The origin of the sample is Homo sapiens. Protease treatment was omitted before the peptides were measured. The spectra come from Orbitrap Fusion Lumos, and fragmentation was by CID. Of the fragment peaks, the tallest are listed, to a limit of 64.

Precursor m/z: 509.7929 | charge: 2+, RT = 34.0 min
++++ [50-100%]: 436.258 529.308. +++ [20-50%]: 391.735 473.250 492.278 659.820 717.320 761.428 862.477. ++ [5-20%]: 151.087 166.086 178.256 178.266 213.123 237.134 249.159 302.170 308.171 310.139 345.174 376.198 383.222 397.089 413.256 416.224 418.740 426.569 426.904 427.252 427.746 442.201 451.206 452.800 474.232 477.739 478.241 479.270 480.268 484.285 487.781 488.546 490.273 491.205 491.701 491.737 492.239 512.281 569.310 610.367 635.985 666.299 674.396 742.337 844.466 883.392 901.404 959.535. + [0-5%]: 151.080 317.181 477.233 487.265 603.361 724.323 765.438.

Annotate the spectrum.
529.308 = b5, 391.735 = b7++, 862.477 = y8, 473.250 = y4-NH3, 761.428 = y7, 427.252 = b8++, 383.222 = b7-NH3++, 490.273 = y4, 512.281 = b5-NH3, 416.224 = b4, 418.740 = b8-NH3++, 166.086 = y1, 844.466 = y8-H2O, 376.198 = y3-NH3, 674.396 = y6, 603.361 = y5, 765.438 = b7-NH3

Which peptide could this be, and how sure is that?
RTSAIPRAF (near certain)
Likely interfering peptide: YLTHDSPSV [z=2] - 302.170 = y3, 717.320 = b6, 742.337 = y7, 901.404 = b8